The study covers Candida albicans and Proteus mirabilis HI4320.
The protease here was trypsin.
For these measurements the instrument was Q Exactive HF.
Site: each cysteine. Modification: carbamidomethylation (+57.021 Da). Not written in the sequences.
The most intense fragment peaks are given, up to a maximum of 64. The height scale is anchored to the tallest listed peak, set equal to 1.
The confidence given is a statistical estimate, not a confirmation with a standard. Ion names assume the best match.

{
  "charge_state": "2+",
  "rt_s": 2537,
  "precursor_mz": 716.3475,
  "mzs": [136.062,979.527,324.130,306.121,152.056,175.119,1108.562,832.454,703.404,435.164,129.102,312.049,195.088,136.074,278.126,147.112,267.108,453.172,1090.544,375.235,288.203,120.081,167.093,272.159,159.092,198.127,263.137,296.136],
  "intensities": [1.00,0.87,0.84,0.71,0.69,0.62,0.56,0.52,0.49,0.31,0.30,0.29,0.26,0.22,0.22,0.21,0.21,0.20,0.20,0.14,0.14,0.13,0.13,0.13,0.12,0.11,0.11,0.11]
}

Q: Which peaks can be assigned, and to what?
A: 175.119 [y1], 288.203 [y2], 375.235 [y3], 703.404 [y6], 832.454 [y7], 979.527 [y8], 1108.562 [y9], 324.130 [b3], 453.172 [b4], 1090.544 [y9-H2O], 306.121 [b3-H2O], 435.164 [b4-H2O], 296.136 [a3], 167.093 [GH-CO internal], 195.088 [GH internal], 267.108 [HE internal], 120.081 [F immonium]

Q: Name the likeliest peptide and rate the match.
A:
1) EGHEFETQVSIR | 0.99

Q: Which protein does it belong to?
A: DNA recombination protein (rumC, B4EWC8, Proteus mirabilis), residues 221 to 232.

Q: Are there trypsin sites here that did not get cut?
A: No missed cleavages.

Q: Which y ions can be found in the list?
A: y1, y2, y3, y6, y7, y8 and y9.